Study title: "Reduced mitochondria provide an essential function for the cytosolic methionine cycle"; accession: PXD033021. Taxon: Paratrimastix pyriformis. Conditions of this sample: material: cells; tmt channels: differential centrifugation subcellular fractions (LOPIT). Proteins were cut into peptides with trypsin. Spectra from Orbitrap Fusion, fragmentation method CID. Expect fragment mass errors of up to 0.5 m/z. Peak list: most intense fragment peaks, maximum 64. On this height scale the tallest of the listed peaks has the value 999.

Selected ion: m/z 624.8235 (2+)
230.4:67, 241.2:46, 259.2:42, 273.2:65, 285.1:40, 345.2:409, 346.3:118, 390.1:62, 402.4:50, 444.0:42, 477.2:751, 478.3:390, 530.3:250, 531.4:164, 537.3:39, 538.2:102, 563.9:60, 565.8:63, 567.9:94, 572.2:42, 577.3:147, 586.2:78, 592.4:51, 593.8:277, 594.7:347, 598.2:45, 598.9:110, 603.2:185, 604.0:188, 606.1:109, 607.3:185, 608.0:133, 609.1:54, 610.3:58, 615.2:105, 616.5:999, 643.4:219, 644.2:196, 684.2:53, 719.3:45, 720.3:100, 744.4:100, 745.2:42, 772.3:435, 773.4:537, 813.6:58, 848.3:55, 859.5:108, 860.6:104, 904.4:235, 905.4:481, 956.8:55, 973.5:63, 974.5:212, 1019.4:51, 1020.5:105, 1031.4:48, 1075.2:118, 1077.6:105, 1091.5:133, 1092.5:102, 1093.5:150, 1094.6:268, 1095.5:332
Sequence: [TMT6plex]-DGQIESNTR, 99%
Modified residues: a TMT 6/10/11-plex tag on the N-terminus; Molecular formula: C47[13C]4H86N15[15N]O20; Mass error: +1.3 ppm; Bond coverage: 7 of 8; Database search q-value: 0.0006; Organism: Paratrimastix pyriformis; Measured neutral mass: 1247.632 Da
Peak labels: y2-NH3 259.2, b1 345.2, y3 390.1, b2 402.4, y4 477.2, b3 530.3, b4 643.4, y6 719.3, a5 744.4, b5 772.3, b6 859.5, y8 904.4, b7 973.5